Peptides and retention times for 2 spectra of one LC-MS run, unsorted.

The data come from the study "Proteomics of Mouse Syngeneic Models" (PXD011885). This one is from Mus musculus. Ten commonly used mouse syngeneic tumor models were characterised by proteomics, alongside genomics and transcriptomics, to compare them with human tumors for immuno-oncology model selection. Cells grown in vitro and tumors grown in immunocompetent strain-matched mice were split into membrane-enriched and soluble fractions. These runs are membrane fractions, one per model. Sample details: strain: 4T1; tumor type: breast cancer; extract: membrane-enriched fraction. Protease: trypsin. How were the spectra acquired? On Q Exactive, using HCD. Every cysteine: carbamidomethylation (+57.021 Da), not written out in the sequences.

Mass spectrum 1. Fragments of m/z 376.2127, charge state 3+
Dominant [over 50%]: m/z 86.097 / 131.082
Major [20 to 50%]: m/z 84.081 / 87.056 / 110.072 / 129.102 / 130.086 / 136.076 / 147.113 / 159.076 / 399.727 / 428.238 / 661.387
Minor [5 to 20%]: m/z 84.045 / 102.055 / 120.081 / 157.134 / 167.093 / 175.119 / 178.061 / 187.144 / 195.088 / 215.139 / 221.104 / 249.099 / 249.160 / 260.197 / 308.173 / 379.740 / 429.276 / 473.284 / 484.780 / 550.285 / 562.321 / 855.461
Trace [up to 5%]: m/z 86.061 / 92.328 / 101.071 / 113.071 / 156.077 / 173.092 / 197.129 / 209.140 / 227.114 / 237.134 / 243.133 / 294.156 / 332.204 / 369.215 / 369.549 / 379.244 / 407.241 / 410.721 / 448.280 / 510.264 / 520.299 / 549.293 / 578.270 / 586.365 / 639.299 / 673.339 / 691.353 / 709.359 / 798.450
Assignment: SALGHVNSTIK, probability 0.99
Fragment matches: y(1) (147.113) | y(2) (260.197) | y(4) (448.280) | y(5) (562.321) | y(6) (661.387) | y(7) (798.450) | y(7)²⁺ (399.727) | y(8) (855.461) | y(8)²⁺ (428.238) | y(9)²⁺ (484.780) | y(10)²⁺ (520.299) | b(2) (159.076) | y(1)-H2O (129.102) | y(1)-NH3 (130.086) | a(2) (131.082) | int GH-CO (167.093) | int TI-CO (187.144) | int GH (195.088) | int TI-H2O (197.129) | int HV-CO (209.140) | int TI (215.139) | int HV (237.134) | int GHV (294.156) | int LGH (308.173) | int LGHV (407.241) | imm(K-NH3) (84.081) | imm(L/I) (86.097) | imm(N) (87.056) | imm(H) (110.072)
RT: 38.3 min

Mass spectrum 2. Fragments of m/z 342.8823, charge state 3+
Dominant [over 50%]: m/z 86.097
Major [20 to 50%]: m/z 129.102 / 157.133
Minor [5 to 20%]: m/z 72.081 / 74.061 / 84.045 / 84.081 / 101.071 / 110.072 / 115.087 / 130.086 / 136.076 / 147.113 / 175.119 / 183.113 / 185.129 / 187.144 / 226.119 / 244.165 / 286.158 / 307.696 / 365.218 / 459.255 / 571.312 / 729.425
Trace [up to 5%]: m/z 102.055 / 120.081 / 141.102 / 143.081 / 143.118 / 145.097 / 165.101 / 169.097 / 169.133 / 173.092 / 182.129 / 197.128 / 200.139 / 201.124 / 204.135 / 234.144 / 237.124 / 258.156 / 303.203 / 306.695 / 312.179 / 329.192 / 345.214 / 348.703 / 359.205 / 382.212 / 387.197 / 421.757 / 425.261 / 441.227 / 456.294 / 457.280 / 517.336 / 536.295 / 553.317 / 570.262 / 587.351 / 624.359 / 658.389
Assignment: LALAAKPQSK, probability 0.99
Fragment matches: y(1) (147.113) | y(1)²⁺ (74.061) | y(2) (234.144) | y(4) (459.255) | y(5) (587.351) | y(6) (658.389) | y(7) (729.425) | y(7)²⁺ (365.218) | y(8)²⁺ (421.757) | y(9)²⁺ (457.280) | b(2) (185.129) | y(1)-H2O (129.102) | y(1)-NH3 (130.086) | y(3)-NH3²⁺ (173.092) | a(2) (157.133) | int AA-CO (115.087) | int AA (143.081) | int AK (200.139) | int PQ (226.119) | imm(Q-NH3) (84.045) | imm(K-NH3) (84.081) | imm(L/I) (86.097) | imm(Q) (101.071)
RT: 32.8 min